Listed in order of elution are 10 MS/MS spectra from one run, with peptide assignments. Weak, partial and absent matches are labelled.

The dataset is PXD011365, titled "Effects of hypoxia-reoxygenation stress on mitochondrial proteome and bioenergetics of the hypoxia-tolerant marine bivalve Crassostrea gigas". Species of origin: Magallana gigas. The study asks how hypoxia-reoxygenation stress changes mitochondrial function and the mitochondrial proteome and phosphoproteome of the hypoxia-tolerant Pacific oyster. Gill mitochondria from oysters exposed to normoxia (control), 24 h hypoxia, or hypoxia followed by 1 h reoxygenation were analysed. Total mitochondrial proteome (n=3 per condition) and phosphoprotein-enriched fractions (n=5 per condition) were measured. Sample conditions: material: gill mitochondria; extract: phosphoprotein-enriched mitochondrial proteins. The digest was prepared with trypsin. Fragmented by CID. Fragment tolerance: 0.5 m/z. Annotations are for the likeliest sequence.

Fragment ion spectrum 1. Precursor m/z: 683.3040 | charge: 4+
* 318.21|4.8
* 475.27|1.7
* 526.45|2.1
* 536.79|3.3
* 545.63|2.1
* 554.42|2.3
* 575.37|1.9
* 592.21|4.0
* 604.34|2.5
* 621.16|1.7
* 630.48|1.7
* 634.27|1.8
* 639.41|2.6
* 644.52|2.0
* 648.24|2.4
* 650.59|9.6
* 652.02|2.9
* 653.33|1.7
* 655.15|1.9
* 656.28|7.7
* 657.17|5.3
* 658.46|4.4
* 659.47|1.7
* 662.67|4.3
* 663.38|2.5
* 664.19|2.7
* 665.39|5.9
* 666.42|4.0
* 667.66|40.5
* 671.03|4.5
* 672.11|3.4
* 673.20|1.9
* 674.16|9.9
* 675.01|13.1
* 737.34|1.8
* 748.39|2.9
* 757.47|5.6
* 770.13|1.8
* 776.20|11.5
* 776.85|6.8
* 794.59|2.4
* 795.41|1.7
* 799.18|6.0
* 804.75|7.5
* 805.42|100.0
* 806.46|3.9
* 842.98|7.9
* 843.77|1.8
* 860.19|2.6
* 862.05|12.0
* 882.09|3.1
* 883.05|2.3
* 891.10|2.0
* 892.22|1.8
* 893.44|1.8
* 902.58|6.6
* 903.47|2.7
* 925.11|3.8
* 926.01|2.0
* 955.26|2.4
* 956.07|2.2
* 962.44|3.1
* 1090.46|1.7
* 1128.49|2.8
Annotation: b3 at 318.21 | y5 at 604.34 | b12++ at 652.02 | y20+++ at 776.20 | y21+++ at 805.42 | y23+++ at 862.05 | y15++ at 925.11 | b20++ at 1128.49
Leading candidate: M[Oxidation]GISGPEGHEMC[Carbamidomethyl]RPEE[Methyl]VEAEATQR (prob. 50%) or M[Oxidation]GISGPEGHEMC[Carbamidomethyl]R[Methyl]PEEVEAEATQR (prob. 15%) or M[Oxidation]GISGPEGHEMC[Carbamidomethyl]RPE[Methyl]EVEAEATQR (prob. 15%)
These differ only in where the modification sits.

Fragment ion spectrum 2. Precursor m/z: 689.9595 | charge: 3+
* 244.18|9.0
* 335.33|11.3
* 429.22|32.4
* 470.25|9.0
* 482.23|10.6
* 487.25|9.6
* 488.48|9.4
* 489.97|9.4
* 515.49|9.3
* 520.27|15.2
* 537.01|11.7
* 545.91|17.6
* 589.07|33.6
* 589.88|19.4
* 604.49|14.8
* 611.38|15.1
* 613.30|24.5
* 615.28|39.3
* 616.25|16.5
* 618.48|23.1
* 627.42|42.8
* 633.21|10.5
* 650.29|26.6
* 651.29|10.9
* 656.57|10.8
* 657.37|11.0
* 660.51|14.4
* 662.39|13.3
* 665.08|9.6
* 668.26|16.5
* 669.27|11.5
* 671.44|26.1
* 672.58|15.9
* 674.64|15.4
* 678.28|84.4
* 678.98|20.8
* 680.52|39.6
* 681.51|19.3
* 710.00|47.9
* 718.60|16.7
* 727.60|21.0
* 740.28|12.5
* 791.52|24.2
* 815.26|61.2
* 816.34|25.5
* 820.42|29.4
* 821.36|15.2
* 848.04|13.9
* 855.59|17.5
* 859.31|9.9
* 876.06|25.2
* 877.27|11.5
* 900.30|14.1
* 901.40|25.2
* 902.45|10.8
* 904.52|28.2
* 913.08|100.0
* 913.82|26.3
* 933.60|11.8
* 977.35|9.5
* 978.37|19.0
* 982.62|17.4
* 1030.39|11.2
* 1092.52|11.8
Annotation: b2 or b4++ at 244.18 | y3 at 429.22 | b4 at 487.25 | b9++ at 545.91 | y4 at 615.28 | y4 isotope at 616.25 | b10++ at 627.42 | b5 at 650.29 | b5 isotope at 651.29 | y5-H2O at 668.26 | y11++ at 710.00 | b12++ at 727.60 | y12++ at 791.52 | y6 at 815.26 | y6 isotope at 816.34 | b13++ or a7 at 820.42 | y13++ at 855.59 | y14++ at 913.08 | y15++ at 977.35 | y7 at 978.37 | y8 at 1092.52
Leading candidate: NEDKYPTQNYEAWSEH[Carbamidomethyl] (prob. 60%) or NEDKYPTQNYEAWSE[Carbamidomethyl]H (prob. 15%)
These differ only in where the modification sits.

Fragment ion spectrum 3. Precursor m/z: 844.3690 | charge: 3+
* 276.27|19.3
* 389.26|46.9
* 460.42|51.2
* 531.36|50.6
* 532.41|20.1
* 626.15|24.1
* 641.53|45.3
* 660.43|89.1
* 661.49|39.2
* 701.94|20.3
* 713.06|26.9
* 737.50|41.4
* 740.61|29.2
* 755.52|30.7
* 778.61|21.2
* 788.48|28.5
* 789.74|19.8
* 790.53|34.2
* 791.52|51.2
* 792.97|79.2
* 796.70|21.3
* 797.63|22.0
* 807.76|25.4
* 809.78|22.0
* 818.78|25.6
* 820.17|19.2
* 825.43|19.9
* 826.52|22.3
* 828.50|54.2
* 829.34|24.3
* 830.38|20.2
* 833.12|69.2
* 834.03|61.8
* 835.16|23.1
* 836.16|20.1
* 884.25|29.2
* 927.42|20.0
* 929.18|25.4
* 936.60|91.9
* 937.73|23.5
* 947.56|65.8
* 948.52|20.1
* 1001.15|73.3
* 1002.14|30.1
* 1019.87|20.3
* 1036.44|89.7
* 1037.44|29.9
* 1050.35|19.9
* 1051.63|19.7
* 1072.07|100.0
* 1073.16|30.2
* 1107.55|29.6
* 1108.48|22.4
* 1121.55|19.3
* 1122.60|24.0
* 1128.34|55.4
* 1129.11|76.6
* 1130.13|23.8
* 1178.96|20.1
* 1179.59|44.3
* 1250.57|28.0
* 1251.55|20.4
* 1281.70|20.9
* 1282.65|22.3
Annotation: y2 at 276.27 | y3 at 389.26 | y4 at 460.42 | y5 at 531.36 | y5 isotope at 532.41 | b11++ at 626.15 | y11++ at 641.53 | y6 at 660.43 | y6 isotope at 661.49 | b12++ at 713.06 | y7 at 791.52 | b13++ at 792.97 | b16-H2O++ at 927.42 | b16++ at 936.60 | y9 at 947.56 | y9 isotope at 948.52 | b17++ at 1001.15 | b18++ at 1036.44 | b19++ at 1072.07 | y10 at 1107.55 | y10 isotope at 1108.48 | b20++ at 1128.34 | b21++ at 1178.96 | b10 at 1179.59 | b11 at 1250.57 | b11 isotope at 1251.55 | y11 at 1281.70
Leading candidate: GFC[Carbamidomethyl]HLYSGQEAC[Propionamide]C[Carbamidomethyl]VGMEAAITR (prob. 75%)

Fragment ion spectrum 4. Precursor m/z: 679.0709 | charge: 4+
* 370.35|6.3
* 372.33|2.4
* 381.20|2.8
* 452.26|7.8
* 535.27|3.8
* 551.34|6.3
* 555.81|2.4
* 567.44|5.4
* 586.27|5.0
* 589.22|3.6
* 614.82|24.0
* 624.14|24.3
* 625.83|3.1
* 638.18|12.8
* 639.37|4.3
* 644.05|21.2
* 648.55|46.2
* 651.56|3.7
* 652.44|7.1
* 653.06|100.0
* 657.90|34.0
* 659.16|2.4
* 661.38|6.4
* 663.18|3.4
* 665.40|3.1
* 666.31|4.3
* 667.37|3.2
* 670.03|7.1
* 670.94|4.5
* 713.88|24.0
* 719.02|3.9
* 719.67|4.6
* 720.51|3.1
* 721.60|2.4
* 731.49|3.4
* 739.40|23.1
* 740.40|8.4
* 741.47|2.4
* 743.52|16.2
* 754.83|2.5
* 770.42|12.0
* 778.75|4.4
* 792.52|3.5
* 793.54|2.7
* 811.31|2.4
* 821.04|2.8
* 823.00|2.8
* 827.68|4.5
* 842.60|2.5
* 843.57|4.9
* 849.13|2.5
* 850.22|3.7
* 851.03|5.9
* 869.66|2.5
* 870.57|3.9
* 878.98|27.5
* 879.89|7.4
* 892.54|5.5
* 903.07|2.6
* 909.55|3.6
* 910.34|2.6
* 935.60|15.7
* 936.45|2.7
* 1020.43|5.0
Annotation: y3 at 381.20 | y4 at 452.26 | y5 at 551.34 | y6 or y17+++ at 638.18 | y12++ at 648.55 | b11++ at 653.06 | y7 at 739.40 | y7 isotope at 740.40 | y9 at 909.55
Leading candidate: [Carbamidomethyl]-ADQEIGMYSHDNIIC[Carbamidomethyl]GITSVAFSK (prob. 30%)

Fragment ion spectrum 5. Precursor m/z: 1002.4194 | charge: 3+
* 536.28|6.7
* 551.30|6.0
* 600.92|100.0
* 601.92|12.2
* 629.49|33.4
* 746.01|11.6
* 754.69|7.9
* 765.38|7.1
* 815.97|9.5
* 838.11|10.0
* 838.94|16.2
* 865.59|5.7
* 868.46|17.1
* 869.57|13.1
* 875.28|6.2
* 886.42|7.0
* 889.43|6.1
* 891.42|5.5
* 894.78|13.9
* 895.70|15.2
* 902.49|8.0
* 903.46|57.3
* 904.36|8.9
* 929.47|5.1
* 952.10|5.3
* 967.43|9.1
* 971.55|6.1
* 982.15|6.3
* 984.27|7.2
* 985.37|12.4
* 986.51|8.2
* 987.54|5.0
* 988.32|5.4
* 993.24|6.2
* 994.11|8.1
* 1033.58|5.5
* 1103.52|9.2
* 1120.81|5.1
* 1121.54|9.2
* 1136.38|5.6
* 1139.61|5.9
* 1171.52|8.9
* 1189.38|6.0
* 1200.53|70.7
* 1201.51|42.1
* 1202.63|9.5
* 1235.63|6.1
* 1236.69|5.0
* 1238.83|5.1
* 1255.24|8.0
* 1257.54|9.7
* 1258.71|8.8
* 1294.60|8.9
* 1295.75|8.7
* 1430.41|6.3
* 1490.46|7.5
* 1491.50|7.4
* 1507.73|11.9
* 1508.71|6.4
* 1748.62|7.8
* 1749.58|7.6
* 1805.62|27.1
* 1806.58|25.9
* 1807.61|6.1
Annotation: nothing assigned
Leading candidate: not identified

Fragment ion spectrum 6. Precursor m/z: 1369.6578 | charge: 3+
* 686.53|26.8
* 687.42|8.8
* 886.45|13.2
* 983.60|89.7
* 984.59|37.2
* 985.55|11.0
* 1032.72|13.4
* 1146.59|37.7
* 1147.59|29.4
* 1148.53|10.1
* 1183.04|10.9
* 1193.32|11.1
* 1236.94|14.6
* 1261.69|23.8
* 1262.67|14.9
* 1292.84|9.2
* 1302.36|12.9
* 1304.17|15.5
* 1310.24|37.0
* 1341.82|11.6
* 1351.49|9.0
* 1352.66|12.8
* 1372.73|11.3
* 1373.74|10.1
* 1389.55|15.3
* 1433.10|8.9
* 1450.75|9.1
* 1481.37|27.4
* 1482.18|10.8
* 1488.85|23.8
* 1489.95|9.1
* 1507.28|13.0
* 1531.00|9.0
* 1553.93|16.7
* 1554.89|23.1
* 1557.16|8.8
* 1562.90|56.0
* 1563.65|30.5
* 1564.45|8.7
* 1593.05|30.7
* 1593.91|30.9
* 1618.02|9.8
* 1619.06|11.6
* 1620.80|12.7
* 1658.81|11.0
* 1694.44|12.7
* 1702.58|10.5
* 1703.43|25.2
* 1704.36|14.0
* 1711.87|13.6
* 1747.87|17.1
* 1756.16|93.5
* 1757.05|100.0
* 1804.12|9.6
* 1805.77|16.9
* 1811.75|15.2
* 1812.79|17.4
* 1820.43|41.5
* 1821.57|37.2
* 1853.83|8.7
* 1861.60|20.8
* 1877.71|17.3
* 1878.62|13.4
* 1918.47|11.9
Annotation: y6 at 686.53 | y6 isotope at 687.42 | y8 at 886.45 | y9 at 983.60 | y9 isotope at 984.59 | y18-H2O++ at 1032.72 | y10 at 1146.59 | y10 isotope at 1147.59 | y11 at 1261.69 | y11 isotope at 1262.67 | b24++ at 1310.24 | y12-NH3 at 1372.73 | y12-NH3 isotope at 1373.74 | y12 at 1389.55 | b27++ at 1481.37 | y13 at 1488.85 | y13 isotope at 1489.95 | b28-H2O++ at 1553.93 | b28++ at 1562.90 | y28++ at 1593.05 | y14 at 1618.02 | y14 isotope at 1619.06 | y31++ at 1756.16 | b33++ at 1804.12 | b17 at 1805.77 | y32++ at 1820.43
Leading candidate: LAGILEPNDGTC[Carbamidomethyl]HLNGE[Methyl]GYYTEAEVQDYPSIGQIIQK (prob. 10%) or LAGILEPND[Methyl]GTC[Carbamidomethyl]HLNGEGYYTEAEVQDYPSIGQIIQK (prob. 10%) or LAGILEPNDGTC[Carbamidomethyl]HLNGEGYYTE[Methyl]AEVQDYPSIGQIIQK (prob. 10%) or LAGILEPNDGTC[Carbamidomethyl]HLNGEGYYTEAE[Methyl]VQDYPSIGQIIQK (prob. 5%)
These differ only in where the modification sits.

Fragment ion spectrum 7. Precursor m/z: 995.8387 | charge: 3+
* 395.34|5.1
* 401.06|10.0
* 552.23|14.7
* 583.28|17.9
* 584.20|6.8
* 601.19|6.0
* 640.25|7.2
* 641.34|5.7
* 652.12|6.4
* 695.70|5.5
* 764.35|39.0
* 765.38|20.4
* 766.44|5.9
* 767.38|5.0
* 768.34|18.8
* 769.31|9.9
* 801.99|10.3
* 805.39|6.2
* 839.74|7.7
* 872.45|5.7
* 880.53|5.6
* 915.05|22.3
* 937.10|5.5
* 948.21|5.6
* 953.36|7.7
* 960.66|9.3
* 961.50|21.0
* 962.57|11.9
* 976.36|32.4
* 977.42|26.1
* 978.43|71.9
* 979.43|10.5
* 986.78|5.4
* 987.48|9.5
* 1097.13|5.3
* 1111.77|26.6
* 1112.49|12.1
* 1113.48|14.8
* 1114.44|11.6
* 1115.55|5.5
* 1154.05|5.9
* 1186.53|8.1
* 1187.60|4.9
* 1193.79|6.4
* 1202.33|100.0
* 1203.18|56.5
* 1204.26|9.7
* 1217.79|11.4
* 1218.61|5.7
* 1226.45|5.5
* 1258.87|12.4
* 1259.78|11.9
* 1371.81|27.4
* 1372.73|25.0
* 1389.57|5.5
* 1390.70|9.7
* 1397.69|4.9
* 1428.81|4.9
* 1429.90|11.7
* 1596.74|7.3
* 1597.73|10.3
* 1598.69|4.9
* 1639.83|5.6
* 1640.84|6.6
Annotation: y4 at 552.23 | b5 at 583.28 | b5 isotope at 584.20 | y6 at 764.35 | y6 isotope at 765.38 | y20+++ at 801.99 | b15++ at 880.53 | y23+++ at 915.05 | b16++ at 937.10 | b9-H2O at 961.50 | b9-H2O isotope at 962.57 | y8 at 976.36 | y18++ at 1097.13 | b19++ at 1111.77 | y9 at 1113.48 | y9 isotope at 1114.44 | y19++ at 1154.05 | y20++ at 1202.33 | b21++ at 1217.79 | y10 at 1226.45 | y21++ at 1258.87 | y23++ at 1371.81 | y11 at 1389.57 | b14 at 1596.74
Leading candidate: KDPEIPLGELYNNIYIHPDPDYTVR[Methyl] (prob. 50%) or KDPEIPLGELYNNIYIHPDPD[Methyl]YTVR (prob. 35%)
These differ only in where the modification sits.

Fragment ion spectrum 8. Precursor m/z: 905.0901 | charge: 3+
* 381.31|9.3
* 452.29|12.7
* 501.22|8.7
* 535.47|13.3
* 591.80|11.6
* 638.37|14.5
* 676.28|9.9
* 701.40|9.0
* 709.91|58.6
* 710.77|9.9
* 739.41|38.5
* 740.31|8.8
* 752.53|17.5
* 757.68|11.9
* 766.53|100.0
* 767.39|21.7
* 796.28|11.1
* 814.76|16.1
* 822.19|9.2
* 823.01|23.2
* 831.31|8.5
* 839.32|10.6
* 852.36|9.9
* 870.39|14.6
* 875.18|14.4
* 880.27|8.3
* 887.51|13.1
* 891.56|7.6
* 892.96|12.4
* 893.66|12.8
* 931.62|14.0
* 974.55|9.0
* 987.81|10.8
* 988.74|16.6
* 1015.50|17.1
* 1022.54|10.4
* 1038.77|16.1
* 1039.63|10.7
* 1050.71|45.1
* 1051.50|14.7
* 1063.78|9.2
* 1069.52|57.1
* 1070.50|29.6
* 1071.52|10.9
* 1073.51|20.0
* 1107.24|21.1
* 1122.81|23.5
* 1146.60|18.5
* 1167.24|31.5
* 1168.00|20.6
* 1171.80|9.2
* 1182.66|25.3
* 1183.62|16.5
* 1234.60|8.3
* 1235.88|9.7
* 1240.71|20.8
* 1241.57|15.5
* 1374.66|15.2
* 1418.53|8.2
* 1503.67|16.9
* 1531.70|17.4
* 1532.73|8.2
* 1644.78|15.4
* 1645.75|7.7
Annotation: y3 at 381.31 | y4 at 452.29 | b4 at 501.22 | y10++ at 535.47 | y11++ at 591.80 | y6 at 638.37 | b12++ at 709.91 | y7 at 739.41 | y7 isotope at 740.31 | b13++ at 766.53 | y15++ at 831.31 | y8 at 852.36 | y16++ at 875.18 | y9-H2O at 891.56 | b16++ at 931.62 | b18++ at 1038.77 | y19++ at 1050.71 | y10 at 1069.52 | y10 isotope at 1070.50 | y20++ at 1107.24 | b21++ at 1167.24 | y21++ at 1171.80 | y11 at 1182.66 | y11 isotope at 1183.62 | y22++ at 1235.88 | b22++ at 1240.71 | b12 at 1418.53 | b13 at 1531.70 | b13 isotope at 1532.73 | b14 at 1644.78 | b14 isotope at 1645.75
Leading candidate: [Carbamidomethyl]-ADQEIGMYSHDNIIC[Carbamidomethyl]GITSVAFSK (prob. 30%) or AD[Carbamidomethyl]QEIGMYSHDNIIC[Carbamidomethyl]GITSVAFSK (prob. 25%)
These differ only in where the modification sits.

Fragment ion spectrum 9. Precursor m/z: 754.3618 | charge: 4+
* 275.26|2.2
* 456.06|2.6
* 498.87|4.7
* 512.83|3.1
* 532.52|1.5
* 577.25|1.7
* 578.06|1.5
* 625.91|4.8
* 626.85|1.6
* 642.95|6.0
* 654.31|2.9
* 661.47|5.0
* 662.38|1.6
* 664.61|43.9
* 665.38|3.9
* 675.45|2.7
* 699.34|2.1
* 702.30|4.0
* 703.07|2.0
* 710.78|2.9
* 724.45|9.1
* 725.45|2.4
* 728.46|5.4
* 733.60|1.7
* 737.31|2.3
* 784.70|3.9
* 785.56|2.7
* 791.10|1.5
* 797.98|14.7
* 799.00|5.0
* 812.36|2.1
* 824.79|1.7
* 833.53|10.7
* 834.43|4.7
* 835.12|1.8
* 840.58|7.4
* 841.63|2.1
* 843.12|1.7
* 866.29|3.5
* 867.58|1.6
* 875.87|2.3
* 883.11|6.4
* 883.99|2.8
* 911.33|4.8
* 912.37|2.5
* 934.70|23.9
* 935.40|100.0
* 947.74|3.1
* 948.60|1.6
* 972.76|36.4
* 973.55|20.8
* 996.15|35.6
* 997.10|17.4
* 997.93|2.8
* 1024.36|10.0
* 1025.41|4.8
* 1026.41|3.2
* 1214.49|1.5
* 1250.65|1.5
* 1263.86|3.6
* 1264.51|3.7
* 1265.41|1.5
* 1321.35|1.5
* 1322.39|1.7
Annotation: y2 at 275.26 | b9++ at 512.83 | y11++ at 642.95 | y17+++ at 664.61 | b12++ at 675.45 | b13++ at 710.78 | y12++ at 724.45 | y13++ at 797.98 | y14++ at 833.53 | b8 at 911.33 | b8 isotope at 912.37 | y24+++ at 934.70 | y25+++ at 972.76 | y17++ at 996.15 | b9 at 1024.36 | b9 isotope at 1025.41
Leading candidate: VLN[Ammonia-loss]GEYDHIPEVAFYMVGHIEEVDQK (prob. 65%)

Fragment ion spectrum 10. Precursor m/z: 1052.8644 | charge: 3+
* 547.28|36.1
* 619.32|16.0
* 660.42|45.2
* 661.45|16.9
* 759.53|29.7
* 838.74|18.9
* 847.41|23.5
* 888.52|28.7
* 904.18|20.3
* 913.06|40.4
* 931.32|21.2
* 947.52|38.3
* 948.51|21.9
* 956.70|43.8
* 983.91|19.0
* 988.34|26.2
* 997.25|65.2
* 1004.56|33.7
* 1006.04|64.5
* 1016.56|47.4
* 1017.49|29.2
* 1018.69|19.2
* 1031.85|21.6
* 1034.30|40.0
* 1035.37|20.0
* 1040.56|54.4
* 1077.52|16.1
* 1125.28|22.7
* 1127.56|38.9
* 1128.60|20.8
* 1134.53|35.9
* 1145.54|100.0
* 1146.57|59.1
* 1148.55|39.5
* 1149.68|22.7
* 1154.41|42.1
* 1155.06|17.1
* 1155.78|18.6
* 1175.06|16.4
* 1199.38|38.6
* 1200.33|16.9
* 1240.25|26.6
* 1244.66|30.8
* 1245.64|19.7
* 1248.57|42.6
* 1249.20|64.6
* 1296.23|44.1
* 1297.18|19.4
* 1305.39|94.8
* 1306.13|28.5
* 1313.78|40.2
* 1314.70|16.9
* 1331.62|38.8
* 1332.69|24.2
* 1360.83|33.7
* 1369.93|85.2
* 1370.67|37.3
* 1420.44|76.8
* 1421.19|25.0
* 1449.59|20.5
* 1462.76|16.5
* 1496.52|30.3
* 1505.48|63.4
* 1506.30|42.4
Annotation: y5 at 547.28 | y6 at 660.42 | y6 isotope at 661.45 | y7 at 759.53 | b16++ or y15++ at 847.41 | y8 at 888.52 | b17-H2O++ at 904.18 | b17++ at 913.06 | b18++ at 956.70 | y18++ at 1004.56 | b19++ at 1006.04 | y9 at 1016.56 | y9 isotope at 1017.49 | b10 at 1077.52 | b21++ at 1134.53 | y10 at 1145.54 | y10 isotope at 1146.57 | b11 at 1148.55 | b11 isotope at 1149.68 | b22++ at 1199.38 | y11 at 1244.66 | b23++ at 1248.57 | b24++ at 1305.39 | y24++ at 1313.78 | y12 at 1331.62 | y12 isotope at 1332.69 | y25++ at 1370.67 | b26++ at 1420.44 | y13 at 1462.76 | b28++ at 1505.48
Leading candidate: TDTVLPIHAEAPAFTEMSVEQEVLETGIK selected as M+1 (prob. 90%)
Calculated mass: 3154.5744 Da
Residues the ladder does not order: T1-V4, P6-E10, P12-E16, E25-T26, G27-I28